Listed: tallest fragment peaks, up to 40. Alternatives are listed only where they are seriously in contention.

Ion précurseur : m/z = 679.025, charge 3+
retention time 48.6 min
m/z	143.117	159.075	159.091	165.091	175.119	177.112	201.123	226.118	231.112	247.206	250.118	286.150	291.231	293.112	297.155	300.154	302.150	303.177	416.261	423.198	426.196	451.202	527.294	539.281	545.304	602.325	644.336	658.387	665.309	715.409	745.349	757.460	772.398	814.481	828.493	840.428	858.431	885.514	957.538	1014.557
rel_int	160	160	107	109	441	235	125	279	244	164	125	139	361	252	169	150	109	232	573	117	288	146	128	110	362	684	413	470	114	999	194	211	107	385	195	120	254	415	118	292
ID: FTAPQAELYEAVLE[Carbamidomethyl]IQR
Reliability: unlikely
Lower-ranked matches: FTAPQAELYE[Carbamidomethyl]AVLEIQR (unlikely)
Neutral mass: 2034.053 Da
Annotated peaks (top candidate): {"y5": 715.409, "y4": 602.325, "y3": 416.261, "y1": 175.119, "y7": 885.514, "y6": 814.481, "y8": 1014.557, "internal-PQAE": 426.196, "internal-PQ": 226.118, "b8": 858.431, "internal-YE": 293.112, "b2-H2O": 231.112, "y2": 303.177, "b7": 745.349, "internal-APQ": 297.155, "internal-LE[Carbamidomethyl]": 300.154, "y2-NH3": 286.150, "b8-H2O": 840.428, "internal-PQAEL": 539.281, "b3-H2O": 302.150}

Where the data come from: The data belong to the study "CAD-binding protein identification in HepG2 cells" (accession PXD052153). Material from Homo sapiens was analysed. Conditions of this sample: strain: HepG2; material: cell lysate; genotype: stable expression of FLAG-tagged CAD; treatment: pull-down with bait FLAG-CAD; extract: anti-FLAG M2 affinity purification, on-bead tryptic digest. Protein digestion was performed with trypsin. How were the spectra acquired? On Q Exactive, using HCD.